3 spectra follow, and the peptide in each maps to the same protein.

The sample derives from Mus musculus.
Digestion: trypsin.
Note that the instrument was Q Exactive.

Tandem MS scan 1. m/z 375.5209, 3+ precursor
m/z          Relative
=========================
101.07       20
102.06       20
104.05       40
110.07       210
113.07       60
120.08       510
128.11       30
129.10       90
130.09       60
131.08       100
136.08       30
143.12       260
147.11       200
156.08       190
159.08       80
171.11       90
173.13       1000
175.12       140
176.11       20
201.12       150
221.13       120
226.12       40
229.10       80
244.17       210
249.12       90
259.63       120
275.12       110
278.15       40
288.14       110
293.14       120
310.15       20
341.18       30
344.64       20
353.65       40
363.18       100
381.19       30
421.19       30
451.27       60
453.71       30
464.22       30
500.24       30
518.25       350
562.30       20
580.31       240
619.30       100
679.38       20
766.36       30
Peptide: SLGTFTPQHH
Confidence: 0.99
Alternatives: none
Explained peaks:
156.08,y1
293.14,y2
421.19,y3
518.25,y4
259.63,y4++
619.30,y5
310.15,y5++
766.36,y6
201.12,b2
275.12,y2-H2O
500.24,y4-H2O
453.71,y8-H2O++
341.18,b4-H2O
173.13,a2
131.08,int GT-CO
143.12,int LG-CO
159.08,int GT
171.11,int LG
221.13,int TF-CO
226.12,int PQ
249.12,int TF
363.18,int PQH
464.22,int TPQH
101.07,imm. Q
110.07,imm. H
120.08,imm. F

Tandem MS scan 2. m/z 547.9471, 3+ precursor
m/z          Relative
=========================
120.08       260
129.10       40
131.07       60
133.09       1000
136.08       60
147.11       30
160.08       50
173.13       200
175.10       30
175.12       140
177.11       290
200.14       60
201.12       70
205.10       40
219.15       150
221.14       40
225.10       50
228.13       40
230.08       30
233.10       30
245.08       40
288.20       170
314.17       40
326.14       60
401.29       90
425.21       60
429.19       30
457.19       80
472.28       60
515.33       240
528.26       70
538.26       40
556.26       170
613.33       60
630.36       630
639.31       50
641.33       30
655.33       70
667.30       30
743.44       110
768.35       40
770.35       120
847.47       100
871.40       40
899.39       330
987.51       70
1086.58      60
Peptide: MTSHVVN(deam)EIDNILR
Confidence: 0.99
Alternatives: none
Explained peaks:
175.12,y1
288.20,y2
401.29,y3
515.33,y4
630.36,y5
743.44,y6
987.51,y8
1086.58,y9
233.10,b2
457.19,b4
556.26,b5
655.33,b6
770.35,b7
899.39,b8
613.33,y5-NH3
205.10,a2
429.19,a4
528.26,a5
871.40,a8
200.14,int NI-CO
225.10,int SH
228.13,int NI
230.08,int DN
245.08,int N(deam)E
425.21,int TSHV

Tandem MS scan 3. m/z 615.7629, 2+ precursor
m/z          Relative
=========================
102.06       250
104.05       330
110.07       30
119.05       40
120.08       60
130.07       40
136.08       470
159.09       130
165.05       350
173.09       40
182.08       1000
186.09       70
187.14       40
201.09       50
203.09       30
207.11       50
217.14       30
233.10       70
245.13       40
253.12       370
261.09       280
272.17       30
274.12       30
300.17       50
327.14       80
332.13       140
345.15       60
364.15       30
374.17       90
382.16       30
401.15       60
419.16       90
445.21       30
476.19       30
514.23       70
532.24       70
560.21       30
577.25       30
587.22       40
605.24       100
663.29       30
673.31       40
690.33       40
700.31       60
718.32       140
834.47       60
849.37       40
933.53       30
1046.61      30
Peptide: WSAMEIMEAY
Confidence: 0.99
Alternatives: none
Explained peaks:
182.08,y1
253.12,y2
382.16,y3
274.12,b2
345.15,b3
476.19,b4
605.24,b5
718.32,b6
364.15,y3-H2O
327.14,b3-H2O
700.31,b6-H2O
577.25,a5
690.33,a6
173.09,int EA-CO
201.09,int EA
203.09,int AM
217.14,int IM-CO
233.10,int ME-CO
245.13,int IM
261.09,int ME
332.13,int AME
374.17,int MEI
419.16,int SAME
445.21,int AMEI
102.06,imm. E
104.05,imm. M
136.08,imm. Y
159.09,imm. W

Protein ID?
Voltage-gated potassium channel subunit beta-1 (Kcnab1, P63143).

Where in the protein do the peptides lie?
SLGTFTPQHH (49-58), WSAMEIMEAY (224-233), MTSHVVNEIDNILR (377-390).

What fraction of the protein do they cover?
That is 34 of 401 residues, so 8%.